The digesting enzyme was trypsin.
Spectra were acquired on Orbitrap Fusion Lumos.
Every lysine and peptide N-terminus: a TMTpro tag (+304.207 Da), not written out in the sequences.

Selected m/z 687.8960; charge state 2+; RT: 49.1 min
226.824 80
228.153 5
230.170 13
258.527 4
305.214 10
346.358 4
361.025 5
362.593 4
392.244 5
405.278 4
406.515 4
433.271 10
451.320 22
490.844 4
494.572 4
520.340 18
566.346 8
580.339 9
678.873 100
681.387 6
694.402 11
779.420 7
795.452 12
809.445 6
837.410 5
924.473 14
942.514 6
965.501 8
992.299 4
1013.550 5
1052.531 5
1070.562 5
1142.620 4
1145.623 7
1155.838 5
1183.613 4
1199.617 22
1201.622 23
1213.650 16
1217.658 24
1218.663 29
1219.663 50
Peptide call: GAFTGADK (prob. 0.99)
Modified residues: only the fixed ones; Elemental formula: C49[13C]14H101N11[15N]4O18; Calculated monoisotopic mass: 1373.7800 Da; Precursor mass error: -1.9 ppm; Bonds covered: 6 of 7; Measured neutral mass: 1373.777 Da
Peak identities:
  305.214 intact tag
  405.278 a2
  433.271 b2
  451.320 y1
  566.346 y2
  580.339 b3
  681.387 b4
  694.402 y4
  795.452 y5
  809.445 b6
  924.473 b7
  942.514 y6
  1013.550 y7